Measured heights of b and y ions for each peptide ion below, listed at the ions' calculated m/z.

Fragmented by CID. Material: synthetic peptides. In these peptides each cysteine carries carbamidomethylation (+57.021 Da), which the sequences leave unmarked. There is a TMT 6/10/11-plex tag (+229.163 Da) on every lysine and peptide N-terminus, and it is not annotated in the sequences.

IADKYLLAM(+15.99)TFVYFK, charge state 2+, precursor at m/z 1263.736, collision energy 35
523.344; 17 (y2)
529.318; 33 (b3)
686.407; 50 (y3)
999.581; 100 (y12^2+)
1033.592; 17 (y6)
1049.640; 17 (b5)
1092.613; 33 (y14^2+)
1162.724; 50 (b6)
1275.808; 33 (b7)
1346.845; 33 (b8)
1841.065; 17 (b12)
1998.154; 17 (y12)

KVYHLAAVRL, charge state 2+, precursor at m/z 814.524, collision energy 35
288.203; 2 (y2)
387.271; 3 (y3)
458.309; 6 (y4)
471.780; 1 (y8^2+)
529.346; 13 (y5)
550.355; 40 (b5^2+)
585.874; 52 (b6^2+)
587.428; 43 (b1)
621.392; 74 (b7^2+)
642.430; 12 (y6)
670.926; 55 (b8^2+)
686.497; 19 (b2)
748.977; 100 (b9^2+)
779.489; 19 (y7)
849.560; 16 (b3)
942.552; 30 (y8)
986.619; 19 (b4)
1041.620; 43 (y9)
1099.703; 14 (b5)
1170.740; 12 (b6)
1241.777; 10 (b7)
1340.845; 11 (b8)

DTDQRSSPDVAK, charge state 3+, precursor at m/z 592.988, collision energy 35
345.197; 3 (b1)
376.276; 7 (y1)
379.734; 2 (y5^2+)
423.219; 7 (b5^2+)
446.245; 1 (b2)
447.313; 5 (y2)
466.735; 2 (b6^2+)
510.251; 5 (b7^2+)
544.817; 4 (y8^2+)
546.381; 26 (y3)
558.778; 2 (b8^2+)
561.272; 73 (b3)
608.846; 100 (y9^2+)
616.291; 36 (b9^2+)
661.408; 1 (y4)
665.825; 2 (b10^2+)
689.330; 1 (b4)
701.344; 2 (b11^2+)
716.883; 7 (y11^2+)
758.461; 5 (y5)
845.493; 2 (y6)
932.525; 3 (y7)

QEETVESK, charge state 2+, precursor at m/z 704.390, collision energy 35
346.213; 4 (y4^2+)
358.229; 31 (b1)
376.276; 26 (y1)
463.308; 100 (y2)
487.271; 53 (b2)
592.350; 65 (y3)
616.314; 61 (b3)
691.419; 23 (y4)
717.362; 38 (b4)
792.466; 45 (y5)
816.430; 33 (b5)
921.509; 38 (y6)
945.473; 61 (b6)
1032.505; 18 (b7)
1050.552; 53 (y7)

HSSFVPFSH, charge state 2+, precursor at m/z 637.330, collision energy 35
243.109; 15 (y2)
244.119; 1 (y4^2+)
344.684; 1 (b4^2+)
390.177; 5 (y3)
394.219; 11 (b5^2+)
410.703; 2 (y7^2+)
442.745; 3 (b6^2+)
454.261; 2 (b2)
487.230; 84 (y4)
516.279; 12 (b7^2+)
559.795; 46 (b8^2+)
586.298; 4 (y5)
787.430; 100 (b5)
820.399; 9 (y7)
884.483; 1 (b6)
1031.551; 24 (b7)
1118.583; 31 (b8)

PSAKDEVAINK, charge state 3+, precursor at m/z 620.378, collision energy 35
376.276; 7 (y1)
414.255; 2 (b2)
421.779; 6 (b4^2+)
479.292; 100 (b5^2+)
485.292; 2 (b3)
490.319; 22 (y2)
543.813; 42 (b6^2+)
593.348; 74 (b7^2+)
603.403; 22 (y3)
628.866; 38 (b8^2+)
674.440; 28 (y4)
685.408; 20 (b9^2+)
687.922; 4 (y8^2+)
723.440; 5 (y9^2+)
742.430; 10 (b10^2+)
766.956; 6 (y10^2+)
773.508; 20 (y5)
842.550; 19 (b4)
902.551; 36 (y6)
957.577; 2 (b5)
1017.578; 3 (y7)

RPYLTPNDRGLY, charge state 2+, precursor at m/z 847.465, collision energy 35
369.182; 7 (y6^2+)
386.271; 32 (b1)
417.709; 1 (y7^2+)
483.324; 4 (b2)
508.288; 71 (y4)
536.311; 8 (b7^2+)
593.825; 38 (b8^2+)
606.306; 4 (y10^2+)
623.315; 1 (y5)
646.387; 4 (b3)
654.833; 4 (y11^2+)
671.875; 26 (b9^2+)
700.386; 11 (b10^2+)
737.358; 2 (y6)
756.928; 51 (b11^2+)
759.471; 14 (b4)
834.410; 15 (y7)
860.519; 4 (b5)
935.458; 7 (y8)
957.572; 9 (b6)
1048.542; 7 (y9)
1071.615; 8 (b7)
1186.642; 70 (b8)
1211.605; 2 (y10)
1308.658; 100 (y11)

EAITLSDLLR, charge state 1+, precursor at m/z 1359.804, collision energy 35
401.287; 16 (y3)
430.250; 6 (b2)
516.314; 3 (y4)
543.334; 17 (b3)
603.346; 3 (y5)
644.382; 15 (b4)
716.430; 3 (y6)
757.466; 21 (b5)
817.478; 5 (y7)
844.498; 13 (b6)
930.562; 4 (y8)
959.525; 100 (b7)
1001.599; 81 (y9)
1072.609; 71 (b8)
1185.693; 78 (b9)

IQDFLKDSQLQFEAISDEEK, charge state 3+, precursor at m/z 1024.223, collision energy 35
343.254; 6 (b1)
376.276; 20 (y1)
471.313; 6 (b2)
505.318; 17 (y2)
586.340; 54 (b3)
602.379; 16 (b6^2+)
634.361; 51 (y3)
659.892; 90 (b7^2+)
703.408; 10 (b8^2+)
712.859; 2 (y10^2+)
733.408; 16 (b4)
749.388; 21 (y4)
767.438; 48 (b9^2+)
823.980; 46 (b10^2+)
833.430; 3 (y12^2+)
836.420; 75 (y5)
846.492; 11 (b5)
876.946; 2 (y13^2+)
888.009; 98 (b11^2+)
934.460; 5 (y14^2+)
949.504; 44 (y6)
961.543; 42 (b12^2+)
1026.064; 12 (b13^2+)
1061.583; 100 (b14^2+)
1113.089; 10 (y15^2+)
1118.125; 55 (b15^2+)
1149.584; 26 (y8)
1161.641; 17 (b16^2+)
1169.631; 7 (y16^2+)
1203.750; 4 (b6)
1219.154; 48 (b17^2+)
1243.165; 71 (y17^2+)
1283.676; 14 (b18^2+)
1296.652; 33 (y9)
1300.678; 9 (y18^2+)
1318.777; 13 (b7)
1348.197; 12 (b19^2+)
1364.708; 13 (y19^2+)
1405.809; 5 (b8)
1424.711; 12 (y10)
1533.868; 4 (b9)
1537.795; 8 (y11)
1646.952; 3 (b10)
1752.885; 16 (y13)
1775.010; 3 (b11)
1867.912; 2 (y14)

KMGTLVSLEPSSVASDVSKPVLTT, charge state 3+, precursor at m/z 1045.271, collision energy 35
438.772; 2 (b4^2+)
495.315; 4 (b5^2+)
530.318; 11 (y5)
544.849; 6 (b6^2+)
587.428; 2 (b1)
588.365; 7 (b7^2+)
594.855; 1 (y9^2+)
644.907; 6 (b8^2+)
709.428; 41 (b9^2+)
757.954; 4 (b10^2+)
801.470; 8 (b11^2+)
844.987; 6 (b12^2+)
858.983; 5 (y15^2+)
876.538; 2 (b4)
887.576; 9 (y6)
894.521; 9 (b13^2+)
930.039; 15 (b14^2+)
973.555; 12 (b15^2+)
974.608; 20 (y7)
980.046; 2 (y17^2+)
989.622; 3 (b5)
1023.562; 7 (y18^2+)
1031.069; 6 (b16^2+)
1073.677; 7 (y8)
1080.603; 22 (b17^2+)
1088.690; 7 (b6)
1124.119; 13 (b18^2+)
1175.722; 2 (b7)
1188.704; 8 (y9)
1275.736; 11 (y10)
1288.806; 8 (b8)
1302.748; 100 (b19^2+)
1346.773; 12 (y11)
1400.808; 5 (b21^2+)
1417.849; 21 (b9)
1445.841; 3 (y12)
1457.351; 2 (b22^2+)
1601.934; 1 (b11)
1716.958; 7 (y15)

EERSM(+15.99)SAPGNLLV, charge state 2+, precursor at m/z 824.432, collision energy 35
359.213; 4 (b1)
488.255; 5 (b2)
518.750; 2 (b7^2+)
567.277; 1 (b8^2+)
595.787; 2 (b9^2+)
612.372; 24 (y6)
644.357; 6 (b3)
645.330; 2 (y12^2+)
652.809; 41 (b10^2+)
683.409; 4 (y7)
709.351; 49 (b11^2+)
731.389; 2 (b4)
765.893; 100 (b12^2+)
770.441; 5 (y8)
878.424; 3 (b5)
965.456; 3 (b6)
1004.508; 1 (y10)
1036.493; 30 (b7)
1160.609; 3 (y11)
1190.567; 1 (b9)
1289.652; 3 (y12)
1304.610; 3 (b10)
1417.694; 2 (b11)

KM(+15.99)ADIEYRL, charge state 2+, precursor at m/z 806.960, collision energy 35
451.266; 62 (y3)
693.393; 100 (y5)
741.413; 25 (b8^2+)
920.528; 62 (b4)
1162.654; 38 (b6)